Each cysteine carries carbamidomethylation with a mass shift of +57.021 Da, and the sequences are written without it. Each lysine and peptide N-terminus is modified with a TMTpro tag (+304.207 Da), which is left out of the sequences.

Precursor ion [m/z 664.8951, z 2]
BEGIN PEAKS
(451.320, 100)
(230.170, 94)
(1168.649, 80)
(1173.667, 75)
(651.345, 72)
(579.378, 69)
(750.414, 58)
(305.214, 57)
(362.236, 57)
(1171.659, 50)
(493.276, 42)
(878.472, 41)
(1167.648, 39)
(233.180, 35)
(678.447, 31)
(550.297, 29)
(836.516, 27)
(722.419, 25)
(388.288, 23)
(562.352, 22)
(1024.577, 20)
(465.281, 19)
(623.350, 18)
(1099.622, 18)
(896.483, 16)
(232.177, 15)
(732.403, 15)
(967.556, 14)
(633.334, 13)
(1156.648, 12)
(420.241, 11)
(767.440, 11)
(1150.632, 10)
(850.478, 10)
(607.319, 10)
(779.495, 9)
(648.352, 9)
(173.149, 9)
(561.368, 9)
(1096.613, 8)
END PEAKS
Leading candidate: GMGTVQK
Probability: 0.99
Modified residues: only the fixed ones; Formula: C45[13C]14H103N11[15N]4O16S; Precursor mass error: -1.7 ppm; Cleavages seen: 6 of 6; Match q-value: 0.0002; Order not fixed by the main ion series: none
Identified fragments:
BEGIN PEAKS
(451.320, 100) "y1+"
(230.170, 94) "unknown"
(1168.649, 80) "unknown"
(1173.667, 75) "unknown"
(651.345, 72) "b4+"
(579.378, 69) "y2+"
(750.414, 58) "b5+"
(305.214, 57) "tag ion"
(362.236, 57) "b1+"
(1171.659, 50) "unknown"
(493.276, 42) "b2+"
(878.472, 41) "b6+"
(1167.648, 39) "unknown"
(233.180, 35) "unknown"
(678.447, 31) "y3+"
(550.297, 29) "b3+"
(836.516, 27) "y5+"
(722.419, 25) "a5+"
(388.288, 23) "unknown"
(562.352, 22) "y2-NH3+"
(1024.577, 20) "unknown"
(465.281, 19) "a2+"
(623.350, 18) "a4+"
(1099.622, 18) "unknown"
(896.483, 16) "unknown"
(232.177, 15) "unknown"
(732.403, 15) "b5-H2O+"
(967.556, 14) "y6+"
(633.334, 13) "b4-H2O+"
(1156.648, 12) "unknown"
(420.241, 11) "unknown"
(767.440, 11) "unknown"
(1150.632, 10) "unknown"
(850.478, 10) "a6+"
(607.319, 10) "unknown"
(779.495, 9) "y4+"
(648.352, 9) "unknown"
(173.149, 9) "unknown"
(561.368, 9) "y2-H2O+"
(1096.613, 8) "unknown"
END PEAKS

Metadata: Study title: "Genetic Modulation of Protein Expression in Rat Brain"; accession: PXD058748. Sample from Rattus norvegicus. Recorded for this sample: material: whole brain. Digestion: trypsin. Fragmentation was carried out by HCD, with Orbitrap Fusion as the instrument.